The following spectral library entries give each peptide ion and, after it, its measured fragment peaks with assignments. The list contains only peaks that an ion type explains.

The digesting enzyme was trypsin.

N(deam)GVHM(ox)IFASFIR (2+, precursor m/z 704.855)
110.071 510 = imm H; 120.081 100 = imm F; 175.119 145 = y1+
294.155 28 = internal-GVH; 381.188 170 = a4+; 391.168 58 = b4-H2O+
409.183 280 = b4+; 492.220 135 = b5-CH4SO+; 522.299 85 = y4+
556.215 120 = b5+; 593.339 182 = y5+; 669.298 57 = b6+
740.408 577 = y6+; 853.493 757 = y7+; 936.530 999 = y8-CH4SO+
982.518 34 = y8-H2O+; 1000.528 305 = y8+; 1073.589 831 = y9-CH4SO+
1137.579 51 = y9+; 1236.659 44 = y10+; 1293.676 140 = y11+
1408.711 610 = p+
Match probability: 99%